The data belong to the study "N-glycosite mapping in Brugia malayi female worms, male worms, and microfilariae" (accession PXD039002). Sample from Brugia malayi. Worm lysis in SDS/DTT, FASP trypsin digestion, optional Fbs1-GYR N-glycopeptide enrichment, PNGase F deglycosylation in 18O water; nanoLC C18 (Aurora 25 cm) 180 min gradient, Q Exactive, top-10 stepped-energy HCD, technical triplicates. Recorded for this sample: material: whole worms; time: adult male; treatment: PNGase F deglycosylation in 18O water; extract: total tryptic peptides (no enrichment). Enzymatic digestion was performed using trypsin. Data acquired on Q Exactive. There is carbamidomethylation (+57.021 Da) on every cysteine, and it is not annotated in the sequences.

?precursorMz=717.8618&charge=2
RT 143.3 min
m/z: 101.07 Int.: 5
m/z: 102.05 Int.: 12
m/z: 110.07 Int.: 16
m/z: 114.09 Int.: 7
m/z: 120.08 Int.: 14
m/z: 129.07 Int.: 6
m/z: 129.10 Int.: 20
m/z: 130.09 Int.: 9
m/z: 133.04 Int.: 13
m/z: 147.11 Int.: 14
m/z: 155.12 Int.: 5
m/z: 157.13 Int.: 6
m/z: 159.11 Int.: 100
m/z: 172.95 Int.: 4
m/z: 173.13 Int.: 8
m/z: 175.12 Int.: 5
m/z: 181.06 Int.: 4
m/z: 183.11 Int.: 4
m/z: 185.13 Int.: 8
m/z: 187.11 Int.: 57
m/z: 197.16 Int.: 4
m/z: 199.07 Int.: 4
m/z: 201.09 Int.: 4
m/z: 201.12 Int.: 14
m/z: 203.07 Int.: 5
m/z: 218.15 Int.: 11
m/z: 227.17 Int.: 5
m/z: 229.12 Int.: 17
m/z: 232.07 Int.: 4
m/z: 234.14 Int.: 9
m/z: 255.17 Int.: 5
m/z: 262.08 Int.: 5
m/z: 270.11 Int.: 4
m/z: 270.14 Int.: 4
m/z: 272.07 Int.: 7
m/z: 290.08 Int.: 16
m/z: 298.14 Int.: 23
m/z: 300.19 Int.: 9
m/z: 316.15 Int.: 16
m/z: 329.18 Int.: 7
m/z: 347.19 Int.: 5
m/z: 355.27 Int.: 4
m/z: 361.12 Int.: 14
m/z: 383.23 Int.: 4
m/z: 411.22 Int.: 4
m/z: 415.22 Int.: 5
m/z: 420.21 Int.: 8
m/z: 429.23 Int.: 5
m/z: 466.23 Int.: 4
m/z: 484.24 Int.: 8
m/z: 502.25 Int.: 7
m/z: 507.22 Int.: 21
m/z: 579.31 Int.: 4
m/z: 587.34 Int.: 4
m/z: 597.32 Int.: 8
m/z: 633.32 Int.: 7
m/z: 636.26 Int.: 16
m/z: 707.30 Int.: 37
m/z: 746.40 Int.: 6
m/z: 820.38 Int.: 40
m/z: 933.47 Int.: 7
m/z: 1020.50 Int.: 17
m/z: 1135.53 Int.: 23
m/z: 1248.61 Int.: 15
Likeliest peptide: SVIDSILAECEAK, 0.99
Formula: C60H103N15O23S; Intensity explained: 79%; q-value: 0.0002; Protein: BMA-PPM-1 (bma-ppm-1.a, A0A1U7F423); Organism: Brugia malayi
Fragment annotation: 102.05 -> E immonium | 129.10 -> y1-H2O | 130.09 -> y1-NH3 | 133.04 -> C(cam) immonium | 147.11 -> y1 | 157.13 -> int. LA-CO | 159.11 -> a2 | 185.13 -> int. LA | 187.11 -> b2 | 201.09 -> int. AE | 201.12 -> y2-NH3 | 203.07 -> int. DS | 218.15 -> y2 | 227.17 -> int. IL | 229.12 -> int. ID | 262.08 -> int. EC-CO | 272.07 -> int. EC-H2O | 290.08 -> int. EC | 298.14 -> int. IDS-H2O | 300.19 -> b3 | 316.15 -> int. IDS | 329.18 -> y3-H2O | 347.19 -> y3 | 361.12 -> int. AEC | 415.22 -> b4 | 429.23 -> int. IDSI | 484.24 -> b5-H2O | 502.25 -> b5 | 507.22 -> y4 | 597.32 -> b6-H2O | 636.26 -> y5 | 707.30 -> y6 | 820.38 -> y7 | 933.47 -> y8 | 1020.50 -> y9 | 1135.53 -> y10 | 1248.61 -> y11
Probably co-isolated: KLIACFGQDNEQINVGESK (3+, m/z 717.36): 234.14 -> y2 | 355.27 -> b3 | 420.21 -> y4 | 633.32 -> y6 | 746.40 -> y7